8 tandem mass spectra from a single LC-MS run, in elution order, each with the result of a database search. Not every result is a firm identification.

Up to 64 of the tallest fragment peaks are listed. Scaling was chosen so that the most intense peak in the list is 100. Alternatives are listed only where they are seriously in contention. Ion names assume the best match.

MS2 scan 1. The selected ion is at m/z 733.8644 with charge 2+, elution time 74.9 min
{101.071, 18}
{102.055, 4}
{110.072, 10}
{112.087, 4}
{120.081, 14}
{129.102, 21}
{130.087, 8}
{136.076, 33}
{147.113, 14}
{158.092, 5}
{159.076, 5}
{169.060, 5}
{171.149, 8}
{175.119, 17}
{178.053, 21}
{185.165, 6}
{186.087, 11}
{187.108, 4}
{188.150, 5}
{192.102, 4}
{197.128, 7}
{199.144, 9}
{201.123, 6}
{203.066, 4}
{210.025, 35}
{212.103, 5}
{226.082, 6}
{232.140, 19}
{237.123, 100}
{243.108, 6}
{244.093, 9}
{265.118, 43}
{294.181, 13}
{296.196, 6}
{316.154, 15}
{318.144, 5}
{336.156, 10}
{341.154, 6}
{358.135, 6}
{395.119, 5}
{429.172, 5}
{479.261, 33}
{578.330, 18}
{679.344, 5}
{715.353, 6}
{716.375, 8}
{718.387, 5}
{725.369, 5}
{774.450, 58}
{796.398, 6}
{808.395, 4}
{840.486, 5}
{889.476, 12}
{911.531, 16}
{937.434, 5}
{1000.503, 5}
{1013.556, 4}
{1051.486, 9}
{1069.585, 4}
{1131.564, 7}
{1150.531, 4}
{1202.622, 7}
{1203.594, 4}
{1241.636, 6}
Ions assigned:
147.113 → y(1) +K
294.181 → y(2) +F
479.261 → y(4) +GQ
578.330 → y(5) +V
774.450 → y(7) +PV
889.476 → y(8) +D
1202.622 → y(11) +ANQ
265.118 → b(2) +TY
336.156 → b(3) +A
129.102 → y(1)-H2O
130.087 → y(1)-NH3
1000.503 → y(9)-NH3
318.144 → b(3)-H2O
237.123 → a(2)
158.092 → int AN-CO
171.149 → int VV-CO
186.087 → int AN
197.128 → int PV
199.144 → int VV
243.108 → int NQ
244.093 → int QD
296.196 → int PVV
358.135 → int NQD
429.172 → int ANQD
101.071 → imm. Q
120.081 → imm. F
136.076 → imm. Y
Likeliest peptide: TYANQDPVVGQFK
Estimated confidence: almost certain
PTMs: none
Calculated mass: 1465.7201 Da
Precursor error: -4.0 ppm
Measured neutral mass: 1465.714 Da

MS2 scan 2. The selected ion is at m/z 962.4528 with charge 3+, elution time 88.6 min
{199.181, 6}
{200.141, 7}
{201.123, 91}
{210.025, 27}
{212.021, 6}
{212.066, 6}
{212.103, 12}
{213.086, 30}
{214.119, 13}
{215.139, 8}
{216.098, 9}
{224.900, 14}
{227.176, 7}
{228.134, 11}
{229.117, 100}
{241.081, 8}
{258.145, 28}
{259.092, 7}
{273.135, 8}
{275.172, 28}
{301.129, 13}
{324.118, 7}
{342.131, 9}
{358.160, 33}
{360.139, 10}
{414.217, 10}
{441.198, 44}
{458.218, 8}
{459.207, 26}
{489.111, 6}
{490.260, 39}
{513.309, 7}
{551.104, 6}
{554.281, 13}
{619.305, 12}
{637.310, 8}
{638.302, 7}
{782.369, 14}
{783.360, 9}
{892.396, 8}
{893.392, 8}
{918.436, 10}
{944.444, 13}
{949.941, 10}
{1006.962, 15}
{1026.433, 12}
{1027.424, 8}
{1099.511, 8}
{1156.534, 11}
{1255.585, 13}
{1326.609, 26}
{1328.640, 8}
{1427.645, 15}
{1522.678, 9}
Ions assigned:
275.172 → y(2) +QK
490.260 → y(4) +SQ
619.305 → y(5) +E
782.369 → y(6) +Y
1026.433 → y(8) +DE
229.117 → b(2) +ID
358.160 → b(3) +E
258.145 → y(2)-NH3
893.392 → y(7)-H2O
783.360 → y(13)-H2O++
201.123 → a(2)
216.098 → int SQ
Likeliest peptide: IDEVISWLDNNQTAEKDEYESQQK selected as M+3
Estimated confidence: more likely than not
Measured neutral mass: 2884.337 Da (M+3 peak)

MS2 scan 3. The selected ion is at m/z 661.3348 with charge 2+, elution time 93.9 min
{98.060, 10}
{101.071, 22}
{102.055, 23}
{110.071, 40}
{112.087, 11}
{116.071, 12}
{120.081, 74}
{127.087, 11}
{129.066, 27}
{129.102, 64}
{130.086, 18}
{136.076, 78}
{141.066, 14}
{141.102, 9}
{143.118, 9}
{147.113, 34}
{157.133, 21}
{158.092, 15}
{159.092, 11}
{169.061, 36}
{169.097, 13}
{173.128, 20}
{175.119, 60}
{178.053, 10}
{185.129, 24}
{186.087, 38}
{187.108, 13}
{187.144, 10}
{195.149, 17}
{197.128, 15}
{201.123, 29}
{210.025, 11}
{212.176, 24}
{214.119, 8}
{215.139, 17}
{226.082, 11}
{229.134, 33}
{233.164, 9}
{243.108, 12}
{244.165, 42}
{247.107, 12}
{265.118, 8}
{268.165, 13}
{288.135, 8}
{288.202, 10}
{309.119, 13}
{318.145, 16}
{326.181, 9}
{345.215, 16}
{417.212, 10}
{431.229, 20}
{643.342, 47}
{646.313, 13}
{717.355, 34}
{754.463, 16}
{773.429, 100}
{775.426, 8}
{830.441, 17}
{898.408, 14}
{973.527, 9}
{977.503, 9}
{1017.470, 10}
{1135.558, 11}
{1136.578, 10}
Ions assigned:
147.113 → y(1) +K
244.165 → y(2) +P
345.215 → y(3) +T
646.313 → y(5) +WD
717.355 → y(6) +A
830.441 → y(7) +I
977.503 → y(8) +F
1135.558 → y(10) +GT
186.087 → b(2) +GQ
243.108 → b(3) +G
129.102 → y(1)-H2O
130.086 → y(1)-NH3
169.061 → b(2)-NH3
226.082 → b(3)-NH3
158.092 → a(2)
101.071 → imm. Q
120.081 → imm. F
159.092 → imm. W
Likeliest peptide: GQGTFIAWDTPK selected as M+1
Estimated confidence: almost certain
PTMs: none
Calculated mass: 1319.6510 Da
Measured neutral mass: 1320.655 Da (M+1 peak)

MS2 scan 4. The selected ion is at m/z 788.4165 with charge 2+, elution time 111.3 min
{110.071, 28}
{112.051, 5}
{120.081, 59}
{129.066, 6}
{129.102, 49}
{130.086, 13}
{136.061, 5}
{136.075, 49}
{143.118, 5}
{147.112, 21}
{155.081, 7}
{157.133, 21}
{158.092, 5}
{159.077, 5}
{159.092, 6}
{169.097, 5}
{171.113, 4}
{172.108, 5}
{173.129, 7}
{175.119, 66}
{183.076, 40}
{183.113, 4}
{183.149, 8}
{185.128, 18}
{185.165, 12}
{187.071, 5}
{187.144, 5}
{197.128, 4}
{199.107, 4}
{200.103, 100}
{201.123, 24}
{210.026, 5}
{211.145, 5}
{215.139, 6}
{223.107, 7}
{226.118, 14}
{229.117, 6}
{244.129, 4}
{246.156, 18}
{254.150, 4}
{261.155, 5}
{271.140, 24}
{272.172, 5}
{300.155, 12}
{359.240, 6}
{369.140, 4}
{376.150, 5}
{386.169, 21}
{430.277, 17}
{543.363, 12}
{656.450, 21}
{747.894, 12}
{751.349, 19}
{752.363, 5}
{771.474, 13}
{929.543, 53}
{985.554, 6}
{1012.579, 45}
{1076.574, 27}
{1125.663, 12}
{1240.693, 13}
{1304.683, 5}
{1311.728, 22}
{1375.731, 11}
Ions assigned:
175.119 → y(1) +R
246.156 → y(2) +A
359.240 → y(3) +I
430.277 → y(4) +A
543.363 → y(5) +L
656.450 → y(6) +L
771.474 → y(7) +D
929.543 → y(9) +GT
1076.574 → y(10) +M(ox)
1304.683 → y(12) +DI
1375.731 → y(13) +A
200.103 → b(2) +AQ
271.140 → b(3) +A
386.169 → b(4) +D
158.092 → y(1)-NH3
1012.579 → y(10)-CH4SO
1125.663 → y(11)-CH4SO
1240.693 → y(12)-CH4SO
1311.728 → y(13)-CH4SO
183.076 → b(2)-NH3
369.140 → b(4)-NH3
172.108 → a(2)
157.133 → int LA-CO
159.077 → int GT
185.128 → int LA
187.071 → int AD
201.123 → int DI-CO
229.117 → int DI
300.155 → int ADI
Likeliest peptide: AQADIM(ox)GTDLLAIAR selected as M+1
Estimated confidence: almost certain
PTMs: oxidation on M6
Calculated mass: 1573.8134 Da
Measured neutral mass: 1574.818 Da (M+1 peak)

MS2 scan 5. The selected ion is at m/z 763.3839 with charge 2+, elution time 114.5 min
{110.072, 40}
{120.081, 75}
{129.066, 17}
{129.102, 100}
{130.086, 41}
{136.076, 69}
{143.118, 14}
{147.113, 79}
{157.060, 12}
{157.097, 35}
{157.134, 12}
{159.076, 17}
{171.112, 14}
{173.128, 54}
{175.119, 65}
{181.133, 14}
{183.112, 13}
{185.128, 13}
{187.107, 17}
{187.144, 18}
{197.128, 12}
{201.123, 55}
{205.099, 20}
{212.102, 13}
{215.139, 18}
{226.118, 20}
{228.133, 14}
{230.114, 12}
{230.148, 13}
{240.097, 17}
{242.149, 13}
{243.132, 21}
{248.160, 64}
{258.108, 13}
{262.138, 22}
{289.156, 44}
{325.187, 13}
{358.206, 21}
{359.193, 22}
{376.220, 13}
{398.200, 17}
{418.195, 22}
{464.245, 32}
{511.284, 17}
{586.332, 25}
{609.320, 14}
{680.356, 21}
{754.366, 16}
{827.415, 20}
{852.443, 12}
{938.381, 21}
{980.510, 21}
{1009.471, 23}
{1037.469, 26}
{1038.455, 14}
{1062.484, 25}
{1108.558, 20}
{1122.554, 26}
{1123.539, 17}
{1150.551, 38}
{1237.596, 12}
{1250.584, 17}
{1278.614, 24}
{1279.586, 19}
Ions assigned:
147.113 → y(1) +K
248.160 → y(2) +T
852.443 → y(7)
980.510 → y(8) +Q
1108.558 → y(9) +Q
1237.596 → y(10) +E
289.156 → b(2) +(fo)-FL
418.195 → b(3) +E
1278.614 → b(10)
129.102 → y(1)-H2O
130.086 → y(1)-NH3
230.148 → y(2)-H2O
359.193 → y(3)-H2O
754.366 → prec-H2O++
120.081 → imm. F
Likeliest peptide: (fo)-FLEQQSKM(ox)LETK
Estimated confidence: more likely than not
Measured neutral mass: 1524.753 Da

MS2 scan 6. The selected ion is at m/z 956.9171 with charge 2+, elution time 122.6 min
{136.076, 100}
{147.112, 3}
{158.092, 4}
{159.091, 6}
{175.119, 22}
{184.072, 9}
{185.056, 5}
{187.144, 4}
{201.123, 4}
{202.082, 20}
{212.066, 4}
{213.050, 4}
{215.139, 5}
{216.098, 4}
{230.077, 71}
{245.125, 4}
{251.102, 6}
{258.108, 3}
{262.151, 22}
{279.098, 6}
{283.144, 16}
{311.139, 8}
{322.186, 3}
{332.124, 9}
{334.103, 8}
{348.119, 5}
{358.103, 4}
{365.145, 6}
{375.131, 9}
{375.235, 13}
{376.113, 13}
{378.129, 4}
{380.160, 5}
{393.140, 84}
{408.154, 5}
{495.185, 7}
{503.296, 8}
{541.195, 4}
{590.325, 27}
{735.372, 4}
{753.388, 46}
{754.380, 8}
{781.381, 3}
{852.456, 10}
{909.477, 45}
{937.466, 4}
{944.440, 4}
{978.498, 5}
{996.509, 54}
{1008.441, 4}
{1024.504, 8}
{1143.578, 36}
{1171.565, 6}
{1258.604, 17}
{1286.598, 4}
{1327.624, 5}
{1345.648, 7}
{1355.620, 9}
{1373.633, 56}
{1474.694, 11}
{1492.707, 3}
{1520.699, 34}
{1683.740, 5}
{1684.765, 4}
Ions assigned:
175.119 → y(1) +R
262.151 → y(2) +S
375.235 → y(3) +I
503.296 → y(4) +Q
590.325 → y(5) +S
753.388 → y(6) +Y
852.456 → y(7) +V
909.477 → y(8) +G
996.509 → y(9) +S
1143.578 → y(10) +F
1258.604 → y(11) +D
1373.633 → y(12) +S(fo)
1520.699 → y(13) +F
230.077 → b(2) +ND
393.140 → b(3) +Y
158.092 → y(1)-NH3
245.125 → y(2)-NH3
735.372 → y(6)-H2O
978.498 → y(9)-H2O
1355.620 → y(12)-H2O
212.066 → b(2)-H2O
213.050 → b(2)-NH3
375.131 → b(3)-H2O
376.113 → b(3)-NH3
202.082 → a(2)
365.145 → a(3)
201.123 → int IS
216.098 → int SQ
251.102 → int YS
279.098 → int DY
283.144 → int YF-CO
311.139 → int YF
378.129 → int FS(fo)D
541.195 → int DYFS(fo)
136.076 → imm. Y
Likeliest peptide: NDYFS(fo)DFSGVYSQISR
Estimated confidence: highly likely
PTMs: formylation on S5
Calculated mass: 1911.8275 Da
Precursor error: -4.1 ppm
Measured neutral mass: 1911.820 Da

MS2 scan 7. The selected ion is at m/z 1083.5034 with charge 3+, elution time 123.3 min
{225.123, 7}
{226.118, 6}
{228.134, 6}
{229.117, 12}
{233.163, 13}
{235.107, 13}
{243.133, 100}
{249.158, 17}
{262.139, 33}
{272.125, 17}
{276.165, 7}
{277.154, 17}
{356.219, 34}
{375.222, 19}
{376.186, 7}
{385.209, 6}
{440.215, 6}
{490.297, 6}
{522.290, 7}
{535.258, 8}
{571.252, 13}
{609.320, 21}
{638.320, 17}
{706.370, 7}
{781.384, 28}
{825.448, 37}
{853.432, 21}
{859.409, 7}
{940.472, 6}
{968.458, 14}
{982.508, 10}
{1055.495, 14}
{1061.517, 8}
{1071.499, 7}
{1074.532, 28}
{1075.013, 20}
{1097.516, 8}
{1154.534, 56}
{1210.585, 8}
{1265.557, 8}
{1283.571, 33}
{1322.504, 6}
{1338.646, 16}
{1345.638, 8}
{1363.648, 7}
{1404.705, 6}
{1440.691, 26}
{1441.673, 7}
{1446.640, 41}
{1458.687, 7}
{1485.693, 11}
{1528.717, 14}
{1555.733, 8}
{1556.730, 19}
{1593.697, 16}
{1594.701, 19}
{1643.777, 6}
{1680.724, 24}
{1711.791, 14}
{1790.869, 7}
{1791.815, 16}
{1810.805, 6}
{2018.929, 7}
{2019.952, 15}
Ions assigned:
781.384 → y(7)
1441.673 → y(14)
1555.733 → y(16) +GG
1711.791 → y(17) +R
1556.730 → y(16) isotope
Likeliest peptide: LC(cam)EGVGSVNVC(cam)VSSSRGGVSC(cam)GGLSYSTTPGR selected as M+2
Estimated confidence: about even
Could also be: LC(cam)EGVGSVN(deam)VC(cam)VSSSRGGVSC(cam)GGLSYSTTPGR selected as M+1 (less likely)
The extra dalton could be deamidation or an isotope peak.
Measured neutral mass: 3247.488 Da (M+2 peak)

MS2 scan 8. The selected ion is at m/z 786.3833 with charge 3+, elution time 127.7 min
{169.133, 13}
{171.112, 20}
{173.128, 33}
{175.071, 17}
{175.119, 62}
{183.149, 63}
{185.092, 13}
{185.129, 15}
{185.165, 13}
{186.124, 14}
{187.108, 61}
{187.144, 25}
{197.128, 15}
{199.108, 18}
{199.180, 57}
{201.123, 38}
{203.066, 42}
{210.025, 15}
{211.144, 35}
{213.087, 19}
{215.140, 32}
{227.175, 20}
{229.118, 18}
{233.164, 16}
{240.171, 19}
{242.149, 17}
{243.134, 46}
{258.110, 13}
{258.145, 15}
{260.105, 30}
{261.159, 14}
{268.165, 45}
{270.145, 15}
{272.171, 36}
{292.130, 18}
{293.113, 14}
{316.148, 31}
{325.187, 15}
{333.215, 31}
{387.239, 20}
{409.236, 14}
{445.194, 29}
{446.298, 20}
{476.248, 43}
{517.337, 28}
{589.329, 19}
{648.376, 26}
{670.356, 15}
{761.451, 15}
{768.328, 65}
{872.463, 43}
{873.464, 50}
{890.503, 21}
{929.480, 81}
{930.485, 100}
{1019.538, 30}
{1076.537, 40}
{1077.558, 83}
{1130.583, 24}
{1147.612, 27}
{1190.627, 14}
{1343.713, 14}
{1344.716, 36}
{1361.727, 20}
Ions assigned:
333.215 → y(2) +K(cm)K
446.298 → y(3) +L
517.337 → y(4) +A
648.376 → y(5) +M
761.451 → y(6) +L
890.503 → y(7) +E
1019.538 → y(8) +E
1147.612 → y(9) +Q
1361.727 → y(11) +TL
203.066 → b(2) +SD
316.148 → b(3) +L
445.194 → b(4) +E
215.140 → y(3)-NH3++
873.464 → y(7)-NH3
1130.583 → y(9)-NH3
1343.713 → y(11)-H2O
1344.716 → y(11)-NH3
175.071 → a(2)
Likeliest peptide: SDLEMQYETLQEELMALK(cm)K
Estimated confidence: about even
Could also be: SDLEMQYETLQEELMALKK(cm) (less likely)
The fragments leave the site open.
Measured neutral mass: 2356.128 Da

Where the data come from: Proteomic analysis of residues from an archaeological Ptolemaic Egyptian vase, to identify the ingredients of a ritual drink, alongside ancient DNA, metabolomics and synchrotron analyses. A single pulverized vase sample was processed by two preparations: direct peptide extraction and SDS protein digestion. The peptides come from proteins digested with trypsin. Which instrument and fragmentation? Q Exactive Plus and HCD.